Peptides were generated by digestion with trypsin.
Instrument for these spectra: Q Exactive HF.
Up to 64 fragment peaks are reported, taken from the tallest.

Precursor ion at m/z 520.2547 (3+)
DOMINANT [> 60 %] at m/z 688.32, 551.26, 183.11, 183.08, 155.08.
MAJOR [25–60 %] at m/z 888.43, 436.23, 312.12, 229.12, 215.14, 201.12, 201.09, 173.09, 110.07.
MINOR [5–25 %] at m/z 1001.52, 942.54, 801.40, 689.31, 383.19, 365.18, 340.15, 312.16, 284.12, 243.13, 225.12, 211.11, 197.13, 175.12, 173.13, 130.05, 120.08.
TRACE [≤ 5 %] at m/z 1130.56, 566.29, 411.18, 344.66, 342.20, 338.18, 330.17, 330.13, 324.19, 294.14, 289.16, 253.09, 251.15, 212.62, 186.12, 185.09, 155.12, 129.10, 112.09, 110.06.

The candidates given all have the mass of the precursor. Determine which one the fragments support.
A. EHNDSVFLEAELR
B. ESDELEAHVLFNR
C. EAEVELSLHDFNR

C: EAEVELSLHDFNR. In terms of matched b and y ions, the counts are 1 for A, 3 for B and 12 for C.

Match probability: 99%
Peak annotations: imm. H (110.07) | imm. R-NH3 (112.09) | imm. F (120.08) | a(2) (173.09) | internal LS-CO (173.13) | y(1) (175.12) | b(2)-H2O (183.08) | internal LS-H2O (183.11) | b(2) (201.09) | internal LS (201.12) | internal EV-H2O (211.11) | internal EL-CO (215.14) | internal EL-H2O (225.12) | internal EV (229.12) | internal EL (243.13) | internal LH (251.15) | internal HD (253.09) | y(2) (289.16) | b(3)-H2O (312.12) | internal ELS-H2O (312.16) | internal VEL-H2O (324.19) | b(3) (330.13) | internal ELS (330.17) | internal SLH (338.18) | internal VEL (342.20) | y(5)++ (344.66) | b(4)-H2O (411.18) | y(3) (436.23) | y(4) (551.26) | y(5) (688.32) | y(6) (801.40) | y(7) (888.43) | y(8) (1001.52) | y(9) (1130.56)